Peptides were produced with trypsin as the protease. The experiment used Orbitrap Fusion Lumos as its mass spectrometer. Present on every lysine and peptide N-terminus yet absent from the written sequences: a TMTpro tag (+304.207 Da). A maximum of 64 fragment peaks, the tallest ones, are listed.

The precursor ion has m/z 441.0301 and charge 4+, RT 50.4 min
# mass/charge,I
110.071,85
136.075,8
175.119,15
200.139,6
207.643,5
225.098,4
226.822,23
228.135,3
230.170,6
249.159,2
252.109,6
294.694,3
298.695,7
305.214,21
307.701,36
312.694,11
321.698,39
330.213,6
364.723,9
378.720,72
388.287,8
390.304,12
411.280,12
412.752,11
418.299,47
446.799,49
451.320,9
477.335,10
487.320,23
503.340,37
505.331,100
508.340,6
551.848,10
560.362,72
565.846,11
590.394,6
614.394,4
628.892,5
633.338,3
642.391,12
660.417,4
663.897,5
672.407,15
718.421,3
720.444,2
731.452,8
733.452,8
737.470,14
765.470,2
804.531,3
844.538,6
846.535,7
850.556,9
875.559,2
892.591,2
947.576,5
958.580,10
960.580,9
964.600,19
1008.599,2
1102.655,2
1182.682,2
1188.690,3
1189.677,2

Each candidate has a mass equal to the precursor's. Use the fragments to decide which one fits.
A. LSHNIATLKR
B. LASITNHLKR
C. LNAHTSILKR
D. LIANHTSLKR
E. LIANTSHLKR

LSHNIATLKR (A).

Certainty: near certain, 99%
Labelled peaks:
m/z 175.119: y1
m/z 411.280: y4++
m/z 892.591: y5
m/z 446.799: y5++
m/z 503.340: y6++
m/z 560.362: y7++
m/z 628.892: y8++
m/z 672.407: y9++
m/z 418.299: b1
m/z 505.331: b2
m/z 642.391: b3
m/z 321.698: b3++
m/z 378.720: b4++
m/z 590.394: y2-NH3
m/z 804.531: y4-NH3
m/z 875.559: y5-NH3
m/z 551.848: y7-NH3++
m/z 663.897: y9-NH3++
m/z 487.320: b2-H2O
m/z 312.694: b3-H2O++
m/z 390.304: a1
m/z 477.335: a2
m/z 614.394: a3
m/z 200.139: internal-NI-CO
m/z 225.098: internal-SH
m/z 228.135: internal-NI
m/z 252.109: internal-HN
m/z 110.071: Imm-H
m/z 305.214: cleaved tag